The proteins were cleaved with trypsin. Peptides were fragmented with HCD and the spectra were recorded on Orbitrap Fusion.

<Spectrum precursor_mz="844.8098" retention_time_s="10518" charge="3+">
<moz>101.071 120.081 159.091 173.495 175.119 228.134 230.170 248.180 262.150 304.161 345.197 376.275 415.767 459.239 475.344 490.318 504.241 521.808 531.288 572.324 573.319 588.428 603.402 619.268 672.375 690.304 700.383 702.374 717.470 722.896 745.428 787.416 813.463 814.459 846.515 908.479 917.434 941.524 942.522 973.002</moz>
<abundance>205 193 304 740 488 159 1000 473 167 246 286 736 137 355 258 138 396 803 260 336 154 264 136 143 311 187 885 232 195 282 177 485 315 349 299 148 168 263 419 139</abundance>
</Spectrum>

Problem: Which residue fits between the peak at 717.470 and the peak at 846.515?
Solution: Subtraction gives 129.045, which matches the residue mass of glutamate (E) (129.043).

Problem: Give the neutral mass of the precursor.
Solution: Take the m/z, subtract 1.00728, multiply what remains by 3, and you get 2531.408 Da.

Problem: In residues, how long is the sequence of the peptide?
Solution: 16 residues.

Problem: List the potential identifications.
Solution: (+229.16)-GK(+229.16)WPDATETELEELVK(+229.16) (prob. 99%)

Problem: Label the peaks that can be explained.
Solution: Imm-W = 159.09, tag ion = 230.17, y1 = 376.28, b3(2+) = 415.77, y2 = 475.34, b5(2+) = 521.81, y3 = 588.43, b8(2+) = 672.38, y4 = 717.47, b9(2+) = 722.90, b10(2+) = 787.42, y5 = 846.52, b12(2+) = 908.48, b13(2+) = 973.00
Apparently also in the isolation window: (+229.16)-NDLQLQVQAEQDNLADAEER/3 at m/z 843.42, with y1 = 175.12, y2 = 304.16, b2 = 459.24, y4 = 504.24, b3 = 572.32, y5 = 619.27, y6 = 690.30, b4 = 700.38, b5 = 813.46, y8 = 917.43, b6 = 941.52